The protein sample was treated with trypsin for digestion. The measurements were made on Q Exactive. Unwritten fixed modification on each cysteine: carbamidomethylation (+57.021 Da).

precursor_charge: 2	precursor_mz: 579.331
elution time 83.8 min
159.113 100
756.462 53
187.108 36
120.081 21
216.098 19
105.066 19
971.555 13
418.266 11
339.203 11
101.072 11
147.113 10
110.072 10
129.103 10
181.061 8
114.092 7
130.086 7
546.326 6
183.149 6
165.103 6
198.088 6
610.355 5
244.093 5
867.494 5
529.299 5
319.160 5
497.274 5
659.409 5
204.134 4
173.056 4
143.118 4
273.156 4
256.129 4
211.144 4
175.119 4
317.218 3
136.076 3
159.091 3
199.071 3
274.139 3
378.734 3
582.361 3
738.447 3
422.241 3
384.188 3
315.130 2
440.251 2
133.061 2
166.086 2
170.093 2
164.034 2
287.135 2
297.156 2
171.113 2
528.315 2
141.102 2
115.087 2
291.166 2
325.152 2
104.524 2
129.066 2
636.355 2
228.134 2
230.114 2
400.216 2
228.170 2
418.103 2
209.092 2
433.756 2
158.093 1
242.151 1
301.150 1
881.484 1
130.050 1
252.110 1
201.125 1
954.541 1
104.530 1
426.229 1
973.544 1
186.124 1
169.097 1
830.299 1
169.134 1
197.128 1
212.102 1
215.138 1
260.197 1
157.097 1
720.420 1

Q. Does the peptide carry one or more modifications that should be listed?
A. No, there is none to report.

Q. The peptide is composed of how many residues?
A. The peptide has 11 residues.

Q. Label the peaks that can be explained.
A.
y1+: 147.113
y2+: 260.197
y3+: 317.218
y4+: 418.266
y5+: 546.326
y6+: 659.409
y7+: 756.462
y7++: 378.734
y9+: 971.555
b2+: 187.108
b3+: 274.139
y1-H2O+: 129.103
y1-NH3+: 130.086
y5-H2O+: 528.315
y5-NH3+: 529.299
y7-H2O+: 738.447
y8-NH3+: 867.494
y8-H2O++: 433.756
b2-H2O+: 169.097
b3-H2O+: 256.129
b4-H2O+: 384.188
a2+: 159.113
int GI-CO: 143.118
int GI: 171.113
int PL-CO: 183.149
int SQ-H2O: 198.088
int PL: 211.144
int QT-H2O: 212.102
int SQ: 216.098
int QT: 230.114
int LQ: 242.151
int QTG: 287.135
int QPL: 339.203
int LQTG: 400.216
int PLQT: 440.251
int PLQTG: 497.274
int PLQTGI: 610.355
immonium Q: 101.072

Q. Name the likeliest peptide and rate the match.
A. SVSQPLQTGIK
Reliability: 0.99
Also possible: none

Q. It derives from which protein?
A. ATP synthase subunit alpha (atpA, Q7WEM7), residues 141 to 151.

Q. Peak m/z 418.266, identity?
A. The peak at m/z 418.266 is y4+: the last 4 residues (TGIK), charge 1+.

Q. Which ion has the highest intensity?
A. mz=159.113; ion=a2+; description=the first 2 residues (SV), charge 1+, minus CO

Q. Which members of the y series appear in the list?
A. y1, y2, y3, y4, y5, y6, y7 and y9.